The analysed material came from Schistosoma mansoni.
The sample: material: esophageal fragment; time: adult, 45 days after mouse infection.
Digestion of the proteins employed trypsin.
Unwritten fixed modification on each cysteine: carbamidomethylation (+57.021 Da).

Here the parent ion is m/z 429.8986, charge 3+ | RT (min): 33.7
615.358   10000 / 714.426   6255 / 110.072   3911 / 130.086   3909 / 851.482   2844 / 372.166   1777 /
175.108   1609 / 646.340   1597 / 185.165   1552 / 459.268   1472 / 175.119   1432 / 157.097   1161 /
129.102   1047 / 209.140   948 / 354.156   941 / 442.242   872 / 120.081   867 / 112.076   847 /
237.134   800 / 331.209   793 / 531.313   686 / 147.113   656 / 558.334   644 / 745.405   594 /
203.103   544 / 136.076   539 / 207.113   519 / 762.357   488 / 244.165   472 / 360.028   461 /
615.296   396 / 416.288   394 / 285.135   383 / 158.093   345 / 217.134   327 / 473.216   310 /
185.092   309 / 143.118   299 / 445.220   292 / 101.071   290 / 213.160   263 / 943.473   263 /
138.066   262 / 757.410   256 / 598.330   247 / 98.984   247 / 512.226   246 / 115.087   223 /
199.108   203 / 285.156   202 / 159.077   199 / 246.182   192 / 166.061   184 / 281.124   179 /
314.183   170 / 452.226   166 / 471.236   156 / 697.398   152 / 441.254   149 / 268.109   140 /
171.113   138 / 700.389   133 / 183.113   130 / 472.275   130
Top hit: TTSFHVGVQGVR
Match confidence: 99%
Runners-up: none found
Formula: C56H90N18O17
Calculated mass: 1286.6731 Da
Matched intensity: 70%
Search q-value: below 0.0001
Neutral mass: 1286.674 Da
Stretches of unproven order: S3-F4, G10-V11
Fragment assignments: 615.36 is y6+ | 714.43 is y7+ | 110.07 is immonium H | 851.48 is y8+ | 372.17 is int SFH | 175.11 is a2+ | 459.27 is y4+ | 175.12 is y1+ | 157.10 is int VG | 129.10 is int VG-CO | 209.14 is int HV-CO | 354.16 is int SFH-H2O | 442.24 is y4-NH3+ | 120.08 is immonium F | 237.13 is int HV | 331.21 is y3+ | 558.33 is y5+ | 203.10 is b2+ | 285.14 is int FH | 158.09 is y1-NH3+ | 473.22 is int TSFH | 185.09 is b2-H2O+ | 101.07 is immonium Q | 598.33 is y6-NH3+ | 285.16 is int GVQ | 314.18 is y3-NH3+ | 471.24 is int SFHV | 697.40 is y7-NH3+ | 441.25 is y4-H2O+
Likely co-fragmented peptide: LVDDGLVK, charge 2, m/z 429.75; its peaks: 147.11 is y1+ | 213.16 is b2+ | 246.18 is y2+ | 416.29 is y4+ | 531.31 is y5+ | 646.34 is y6+ | 745.41 is y7+